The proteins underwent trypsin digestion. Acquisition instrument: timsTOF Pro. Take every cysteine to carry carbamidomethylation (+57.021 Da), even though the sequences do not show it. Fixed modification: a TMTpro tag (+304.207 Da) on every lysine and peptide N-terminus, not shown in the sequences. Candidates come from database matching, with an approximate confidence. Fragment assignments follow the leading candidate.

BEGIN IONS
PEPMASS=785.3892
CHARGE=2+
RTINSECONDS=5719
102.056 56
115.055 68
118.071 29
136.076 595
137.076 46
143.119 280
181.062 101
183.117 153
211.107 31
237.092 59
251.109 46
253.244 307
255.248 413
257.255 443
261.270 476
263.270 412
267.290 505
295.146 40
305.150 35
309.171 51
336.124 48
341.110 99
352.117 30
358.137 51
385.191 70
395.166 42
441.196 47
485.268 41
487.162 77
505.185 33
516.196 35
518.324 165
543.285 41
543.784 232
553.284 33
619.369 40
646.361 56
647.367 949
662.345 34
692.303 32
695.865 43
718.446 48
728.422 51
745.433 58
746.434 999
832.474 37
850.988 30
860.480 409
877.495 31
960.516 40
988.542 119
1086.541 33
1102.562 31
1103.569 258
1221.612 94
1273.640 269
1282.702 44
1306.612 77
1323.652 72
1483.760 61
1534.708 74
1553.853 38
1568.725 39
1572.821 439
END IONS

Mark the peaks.
518.324 [b3 +AAA], 647.367 [b4 +E], 746.434 [b5 +V], 860.480 [b6 +N], 988.542 [b7 +Q], 1103.569 [b8 +D], 1323.652 [b10 +YG], 728.422 [b5-H2O], 1086.541 [b8-NH3], 1306.612 [b10-NH3], 619.369 [a4], 718.446 [a5], 358.137 [int. NQD], 102.056 [imm(E)], 136.076 [imm(Y)]

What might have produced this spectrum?
AAAEVNQDYGLD
ID confidence: 99%

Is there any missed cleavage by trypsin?
None were missed.

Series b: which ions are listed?
b3, b4, b5, b6, b7, b8 and b10.